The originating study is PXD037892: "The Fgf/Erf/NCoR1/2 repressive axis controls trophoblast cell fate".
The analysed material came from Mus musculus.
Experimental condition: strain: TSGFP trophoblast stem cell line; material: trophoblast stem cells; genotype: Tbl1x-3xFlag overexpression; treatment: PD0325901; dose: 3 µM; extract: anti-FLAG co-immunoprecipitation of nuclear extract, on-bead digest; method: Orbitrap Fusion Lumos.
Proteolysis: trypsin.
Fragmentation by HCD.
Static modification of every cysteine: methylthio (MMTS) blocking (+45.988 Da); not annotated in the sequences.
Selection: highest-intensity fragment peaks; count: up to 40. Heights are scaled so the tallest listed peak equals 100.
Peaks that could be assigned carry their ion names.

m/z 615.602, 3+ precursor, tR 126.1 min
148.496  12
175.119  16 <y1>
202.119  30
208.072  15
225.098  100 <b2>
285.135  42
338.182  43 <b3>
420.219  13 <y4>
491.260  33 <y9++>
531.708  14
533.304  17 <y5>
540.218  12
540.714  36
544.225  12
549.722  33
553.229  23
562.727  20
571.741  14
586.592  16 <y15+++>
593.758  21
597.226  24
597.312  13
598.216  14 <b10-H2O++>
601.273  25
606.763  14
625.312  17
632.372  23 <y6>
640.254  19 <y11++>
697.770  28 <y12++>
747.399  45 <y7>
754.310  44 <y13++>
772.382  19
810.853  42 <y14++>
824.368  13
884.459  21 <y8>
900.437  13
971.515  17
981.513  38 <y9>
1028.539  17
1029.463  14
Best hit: SHLLN[+0.9840]CCPHDVLSGTR (99%)
PTMs: deamidation on N5
Chemical formula: C74H121N23O24S4
Backbone bonds with an ion: 12 of 15
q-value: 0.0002
Source protein: Putative RNA-binding protein Luc7-like 2 (Luc7l2, Q7TNC4)
Neutral mass: 1843.784 Da
Residues the ladder does not order: S13-T15